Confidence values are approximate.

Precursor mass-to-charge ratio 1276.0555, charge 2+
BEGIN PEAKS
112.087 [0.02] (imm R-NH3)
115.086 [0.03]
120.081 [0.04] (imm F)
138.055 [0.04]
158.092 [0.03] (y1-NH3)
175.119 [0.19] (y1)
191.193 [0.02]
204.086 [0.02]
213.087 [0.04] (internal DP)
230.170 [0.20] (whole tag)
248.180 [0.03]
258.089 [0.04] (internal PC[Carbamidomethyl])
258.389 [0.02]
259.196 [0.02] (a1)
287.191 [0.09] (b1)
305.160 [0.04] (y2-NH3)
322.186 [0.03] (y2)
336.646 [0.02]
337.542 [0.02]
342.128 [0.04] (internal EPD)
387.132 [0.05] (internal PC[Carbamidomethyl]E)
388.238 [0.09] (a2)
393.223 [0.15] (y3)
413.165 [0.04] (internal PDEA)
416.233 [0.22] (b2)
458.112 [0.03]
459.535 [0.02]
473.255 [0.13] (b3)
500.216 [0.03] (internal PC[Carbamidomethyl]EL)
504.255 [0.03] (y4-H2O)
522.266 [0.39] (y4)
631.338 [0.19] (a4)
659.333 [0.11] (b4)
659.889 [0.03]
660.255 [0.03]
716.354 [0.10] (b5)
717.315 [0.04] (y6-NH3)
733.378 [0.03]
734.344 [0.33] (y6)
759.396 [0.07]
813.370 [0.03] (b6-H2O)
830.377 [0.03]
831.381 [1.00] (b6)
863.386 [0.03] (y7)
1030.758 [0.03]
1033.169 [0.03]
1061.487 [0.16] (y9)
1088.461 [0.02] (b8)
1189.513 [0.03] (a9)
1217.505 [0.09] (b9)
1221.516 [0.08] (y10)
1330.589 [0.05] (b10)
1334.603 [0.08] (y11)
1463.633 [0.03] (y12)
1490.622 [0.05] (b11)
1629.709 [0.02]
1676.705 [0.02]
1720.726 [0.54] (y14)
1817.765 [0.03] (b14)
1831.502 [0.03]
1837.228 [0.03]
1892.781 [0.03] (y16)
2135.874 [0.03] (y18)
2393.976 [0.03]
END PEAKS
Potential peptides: {"[TMT6plex]-GEGWGDPC[Carbamidomethyl]ELC[Carbamidomethyl]PTEPDEAFR": "high"}
Intensity explained: 88%
Bonds covered: 16 of 19
Source protein: Fibrillin-1 (Fbn1, Q61554)
Location: 2091-2110
Measured neutral mass: 2550.096 Da

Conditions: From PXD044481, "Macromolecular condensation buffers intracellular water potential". Sample source (organism): Mus musculus. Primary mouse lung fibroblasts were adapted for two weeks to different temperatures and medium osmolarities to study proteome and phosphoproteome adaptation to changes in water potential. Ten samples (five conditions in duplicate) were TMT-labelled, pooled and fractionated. The sample: material: primary lung fibroblasts; tmt channels: control, hypoosmotic, hyperosmotic, low temperature, high temperature (duplicates) mixed in one run. Peptides were generated by digestion with trypsin. Precursors were fragmented using HCD; instrument: Q Exactive.